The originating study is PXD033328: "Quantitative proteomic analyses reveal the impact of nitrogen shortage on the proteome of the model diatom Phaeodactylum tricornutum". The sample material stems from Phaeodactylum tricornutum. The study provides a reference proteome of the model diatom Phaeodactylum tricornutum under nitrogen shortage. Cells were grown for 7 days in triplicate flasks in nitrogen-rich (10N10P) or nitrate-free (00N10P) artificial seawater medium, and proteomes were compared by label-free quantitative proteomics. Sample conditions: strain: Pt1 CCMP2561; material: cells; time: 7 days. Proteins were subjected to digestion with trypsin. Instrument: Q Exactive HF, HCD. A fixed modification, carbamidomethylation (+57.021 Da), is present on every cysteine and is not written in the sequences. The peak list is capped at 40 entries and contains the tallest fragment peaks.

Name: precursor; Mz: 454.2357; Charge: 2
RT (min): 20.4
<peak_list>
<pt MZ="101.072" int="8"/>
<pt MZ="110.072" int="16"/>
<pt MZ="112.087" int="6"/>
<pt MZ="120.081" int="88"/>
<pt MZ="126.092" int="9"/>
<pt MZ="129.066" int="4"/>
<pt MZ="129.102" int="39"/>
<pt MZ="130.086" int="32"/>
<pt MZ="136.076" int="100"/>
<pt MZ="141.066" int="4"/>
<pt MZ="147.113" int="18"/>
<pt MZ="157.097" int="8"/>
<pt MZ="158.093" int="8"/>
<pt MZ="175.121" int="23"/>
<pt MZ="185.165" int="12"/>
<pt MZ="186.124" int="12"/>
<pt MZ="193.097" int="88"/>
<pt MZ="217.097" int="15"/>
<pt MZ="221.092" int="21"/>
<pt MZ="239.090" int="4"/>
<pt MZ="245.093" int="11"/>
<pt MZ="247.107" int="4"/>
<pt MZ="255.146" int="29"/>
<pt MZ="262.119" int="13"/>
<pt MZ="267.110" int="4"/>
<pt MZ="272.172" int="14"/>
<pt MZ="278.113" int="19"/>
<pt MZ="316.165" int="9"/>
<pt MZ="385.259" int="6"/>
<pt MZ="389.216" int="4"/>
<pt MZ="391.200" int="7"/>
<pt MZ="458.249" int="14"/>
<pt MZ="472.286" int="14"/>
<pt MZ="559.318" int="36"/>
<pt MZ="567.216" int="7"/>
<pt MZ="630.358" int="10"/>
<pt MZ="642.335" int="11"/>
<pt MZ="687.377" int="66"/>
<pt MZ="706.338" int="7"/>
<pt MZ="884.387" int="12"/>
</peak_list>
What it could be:
#1 GYGASSLPR (confident)
Modified residues: none
Chemical formula: C39H62N12O13
Calculated monoisotopic mass: 906.4559 Da
Precursor error: +1.0 ppm
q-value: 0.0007
From protein: HSF-type DNA-binding domain-containing protein (PTTT1_LOCUS49265, A0A8J9X819)
Species: Phaeodactylum tricornutum
Precursor neutral mass: 906.457 Da
Residues whose order the peaks leave open: G1-Y2
Ions assigned: 101.07 is internal GA-CO; 112.09 is imm. R-NH3; 129.07 is internal GA; 136.08 is imm. Y; 158.09 is y1-NH3; 175.12 is y1; 193.10 is a2; 221.09 is b2; 255.15 is y2-NH3; 272.17 is y2; 278.11 is b3; 385.26 is y3; 472.29 is y4; 559.32 is y5; 630.36 is y6; 687.38 is y7